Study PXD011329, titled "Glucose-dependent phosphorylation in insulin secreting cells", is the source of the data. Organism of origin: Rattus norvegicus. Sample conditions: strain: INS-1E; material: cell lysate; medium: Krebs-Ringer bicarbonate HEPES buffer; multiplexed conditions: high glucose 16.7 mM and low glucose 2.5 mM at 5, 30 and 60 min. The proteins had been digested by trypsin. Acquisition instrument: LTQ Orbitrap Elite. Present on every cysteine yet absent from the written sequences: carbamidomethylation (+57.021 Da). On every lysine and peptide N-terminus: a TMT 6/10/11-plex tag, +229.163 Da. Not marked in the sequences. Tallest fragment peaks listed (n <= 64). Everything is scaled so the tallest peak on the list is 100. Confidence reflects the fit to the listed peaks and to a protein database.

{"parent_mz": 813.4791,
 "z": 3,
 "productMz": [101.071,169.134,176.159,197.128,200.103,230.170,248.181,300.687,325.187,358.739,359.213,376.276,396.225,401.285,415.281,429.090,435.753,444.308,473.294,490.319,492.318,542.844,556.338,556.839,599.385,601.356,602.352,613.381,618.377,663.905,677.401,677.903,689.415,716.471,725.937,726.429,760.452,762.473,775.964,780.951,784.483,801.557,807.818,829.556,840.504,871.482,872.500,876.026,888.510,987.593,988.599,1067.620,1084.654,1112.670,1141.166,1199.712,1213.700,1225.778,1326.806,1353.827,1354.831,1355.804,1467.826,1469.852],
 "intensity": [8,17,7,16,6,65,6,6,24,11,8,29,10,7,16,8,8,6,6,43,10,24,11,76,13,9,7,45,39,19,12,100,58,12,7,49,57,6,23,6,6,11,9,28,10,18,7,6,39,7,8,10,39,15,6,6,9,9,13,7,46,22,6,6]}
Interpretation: EKLPGELEPVQAAQNK
Confidence in the match: firm, 99%
Could also be: nothing close
PTMs: only the fixed ones | Elemental formula: C100[13C]12H187N24[15N]3O32 | Monoisotopic mass: 2437.4149 Da | Precursor error: +0.2 ppm | Explained intensity: 69% | Source protein: Eukaryotic translation initiation factor 3 subunit G (Eif3g, Q5RK09) | Organism: Rattus norvegicus | Order not shown by the fragments: P4-G5
Peak labels:
- 101.071: imm(Q)
- 169.134: internal-PV-CO
- 197.128: internal-PV
- 200.103: internal-QA
- 230.170: cleaved tag
- 325.187: internal-PVQ
- 358.739: b2²⁺
- 359.213: b1
- 376.276: y1
- 396.225: internal-PVQA
- 415.281: b3²⁺
- 473.294: y2-NH3
- 490.319: y2
- 492.318: b5²⁺
- 556.839: b6²⁺
- 601.356: y3-NH3
- 613.381: b7²⁺
- 618.377: y3
- 677.903: b8²⁺
- 689.415: y4
- 716.471: b2
- 726.429: b9²⁺
- 760.452: y5
- 775.964: b10²⁺
- 801.557: a3
- 829.556: b3
- 871.482: y6-NH3
- 888.510: y6
- 1112.670: b6